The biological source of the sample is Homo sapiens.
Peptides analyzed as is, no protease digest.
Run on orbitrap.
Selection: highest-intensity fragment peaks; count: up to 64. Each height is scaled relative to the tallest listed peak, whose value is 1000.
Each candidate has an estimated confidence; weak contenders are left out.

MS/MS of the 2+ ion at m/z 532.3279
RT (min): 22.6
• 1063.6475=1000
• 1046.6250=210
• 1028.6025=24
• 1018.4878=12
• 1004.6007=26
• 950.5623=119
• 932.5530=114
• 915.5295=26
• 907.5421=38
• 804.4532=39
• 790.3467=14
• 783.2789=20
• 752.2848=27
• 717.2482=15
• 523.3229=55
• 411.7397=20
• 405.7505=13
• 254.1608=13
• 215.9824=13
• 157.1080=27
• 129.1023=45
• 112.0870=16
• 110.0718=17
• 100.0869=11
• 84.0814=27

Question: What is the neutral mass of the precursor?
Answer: It comes to 1062.641 Da, via (m/z − 1.00728) × 2.

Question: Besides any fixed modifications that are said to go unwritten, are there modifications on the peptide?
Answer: No modification to report.

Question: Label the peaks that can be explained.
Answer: y7++ = 405.7505; y8 = 907.5421; b2 = 254.1608; b7 = 804.4532; b8 = 932.5530; b8-NH3 = 915.5295; prec-H2O++ = 523.3229; prec = 1063.6475; imm. K-NH3 = 84.0814; imm. H = 110.0718; imm. R-NH3 = 112.0870

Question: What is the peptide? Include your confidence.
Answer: RPHLSGRKL
Estimated confidence: 0.99